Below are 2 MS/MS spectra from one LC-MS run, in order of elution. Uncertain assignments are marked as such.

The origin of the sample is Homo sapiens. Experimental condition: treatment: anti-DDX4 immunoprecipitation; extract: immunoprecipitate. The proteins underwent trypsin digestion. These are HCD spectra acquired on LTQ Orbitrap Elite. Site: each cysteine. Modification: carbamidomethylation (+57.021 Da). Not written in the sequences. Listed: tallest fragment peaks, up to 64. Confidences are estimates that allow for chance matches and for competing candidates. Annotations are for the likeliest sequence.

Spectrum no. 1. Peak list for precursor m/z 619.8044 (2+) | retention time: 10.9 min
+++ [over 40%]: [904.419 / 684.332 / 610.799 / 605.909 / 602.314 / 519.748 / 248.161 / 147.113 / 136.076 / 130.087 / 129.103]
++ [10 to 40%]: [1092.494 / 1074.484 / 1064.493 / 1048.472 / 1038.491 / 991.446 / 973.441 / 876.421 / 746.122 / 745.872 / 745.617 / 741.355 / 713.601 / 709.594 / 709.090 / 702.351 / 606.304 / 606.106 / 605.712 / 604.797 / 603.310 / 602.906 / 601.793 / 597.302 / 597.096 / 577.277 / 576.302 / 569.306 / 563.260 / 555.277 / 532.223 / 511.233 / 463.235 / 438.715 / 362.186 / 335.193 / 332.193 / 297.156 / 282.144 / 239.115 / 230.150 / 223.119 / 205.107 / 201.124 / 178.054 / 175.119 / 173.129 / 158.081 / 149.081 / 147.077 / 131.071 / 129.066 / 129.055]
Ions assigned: 147.113 y1 +K; 248.161 y2 +T; 335.193 y3 +S; 555.277 y5 +GY; 1038.491 y9; 519.748 y9++; 563.260 y10++ +S; 201.124 b2 +LS; 569.306 b5 +PRD; 684.332 b6 +D; 741.355 b7 +G; 904.419 b8 +Y; 991.446 b9 +S; 1092.494 b10 +T; 129.103 y1-H2O; 130.087 y1-NH3; 230.150 y2-H2O; 511.233 y9-NH3++; 973.441 b9-H2O; 1074.484 b10-H2O; 173.129 a2; 876.421 a8; 610.799 p-H2O++; 136.076 Imm-Y
Potential peptides: {"LSPRDDGYSTK": 0.99}
Chemical formula: C52H83N15O20; Theoretical neutral mass: 1237.5939 Da; Explained intensity: 55%; Cleavages seen: 8 of 10; Termini: one end was not made by the enzyme; Order not fixed by the main ion series: P3-D5

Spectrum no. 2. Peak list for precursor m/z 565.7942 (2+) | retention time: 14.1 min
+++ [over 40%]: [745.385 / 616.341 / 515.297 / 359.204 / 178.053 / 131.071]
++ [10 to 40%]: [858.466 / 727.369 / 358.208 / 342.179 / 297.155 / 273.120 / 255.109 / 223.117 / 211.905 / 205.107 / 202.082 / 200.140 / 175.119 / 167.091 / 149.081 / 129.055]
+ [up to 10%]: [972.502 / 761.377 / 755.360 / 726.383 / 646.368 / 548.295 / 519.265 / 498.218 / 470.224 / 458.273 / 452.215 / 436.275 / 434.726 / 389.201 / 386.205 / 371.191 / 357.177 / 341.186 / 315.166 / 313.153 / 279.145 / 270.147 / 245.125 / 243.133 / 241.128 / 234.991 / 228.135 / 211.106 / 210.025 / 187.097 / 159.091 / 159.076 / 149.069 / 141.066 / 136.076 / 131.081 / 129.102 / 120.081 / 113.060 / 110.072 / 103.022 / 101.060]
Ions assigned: 175.119 y1 +R; 359.204 y3 +P[Oxidation]A; 616.341 y6 +SGI; 745.385 y7 +E; 858.466 y8 +L; 159.076 b2 +AS; 273.120 b3 +N; 386.205 b4 +L; 342.179 y3-NH3; 727.369 y7-H2O; 141.066 b2-H2O; 255.109 b3-H2O; 498.218 b5-NH3; 755.360 b8-NH3; 131.081 a2; 245.125 a3; 358.208 a4; 200.140 internal NL-CO; 202.082 internal SN; 228.135 internal NL; 243.133 internal LE; 297.155 internal SNL-H2O; 315.166 internal SNL; 357.177 internal NLE; 371.191 internal SGIP[Oxidation]
Potential peptides: {"ASNLESGIP[Oxidation]AR": 0.70, "other": 0.30}